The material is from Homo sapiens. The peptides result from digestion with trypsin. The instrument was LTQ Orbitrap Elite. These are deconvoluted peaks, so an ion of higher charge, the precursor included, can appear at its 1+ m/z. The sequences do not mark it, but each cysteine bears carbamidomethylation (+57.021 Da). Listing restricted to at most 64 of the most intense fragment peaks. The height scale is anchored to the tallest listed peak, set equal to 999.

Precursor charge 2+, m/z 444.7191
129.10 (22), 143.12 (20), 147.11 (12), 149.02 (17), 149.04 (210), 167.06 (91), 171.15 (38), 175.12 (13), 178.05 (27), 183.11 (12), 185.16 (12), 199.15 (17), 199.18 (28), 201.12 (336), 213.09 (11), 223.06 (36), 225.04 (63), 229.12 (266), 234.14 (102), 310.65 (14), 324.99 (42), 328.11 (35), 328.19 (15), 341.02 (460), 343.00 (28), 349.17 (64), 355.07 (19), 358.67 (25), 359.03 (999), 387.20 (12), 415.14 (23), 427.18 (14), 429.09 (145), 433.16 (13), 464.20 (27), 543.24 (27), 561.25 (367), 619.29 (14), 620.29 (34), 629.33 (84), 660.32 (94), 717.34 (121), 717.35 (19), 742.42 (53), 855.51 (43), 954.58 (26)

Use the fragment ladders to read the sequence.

The precursor m/z of 444.7191 at charge 2+ translates to a neutral mass of 887.424 Da.

In the y series, reading runs from the C-terminus and begins at water plus a proton (19.018):
y1 147.11: +128.09 = K
y2 234.14: +87.03 = S
y3 349.17: +115.03 = perhaps D
y4 464.20: +115.03 = D
y5 561.25: +97.05 = P
y6 660.32: +99.07 = V
From: last y ion; to: whole peptide (MH+); difference: 228.11 = a gap consistent with D + L/I, or E + V, or M + P

b series, reading in from the N-terminus, initial value a proton (1.007):
b2 229.12: +228.11 = a gap consistent with D + L/I, or E + V, or M + P
b3 328.19: +99.07 = V

Sequence with mass gaps: [228.11]VPD[115.03]SK.

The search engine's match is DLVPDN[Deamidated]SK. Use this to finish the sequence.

228.11: DL, 228.111 by calculation
115.03: N[Deamidated], 115.027 by calculation
Its calculated mass is 887.424 Da, and the precursor gives 887.424.

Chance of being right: 99%
Explained peaks:
y1-H2O	129.10
y1	147.11
a2	201.12
b2	229.12
y2	234.14
internal PDN[Deamidated]	328.11
b3	328.19
y3	349.17
internal PDN[Deamidated]S	415.14
internal VPDN[Deamidated]	427.18
y4	464.20
y5-H2O	543.24
y5	561.25
y6	660.32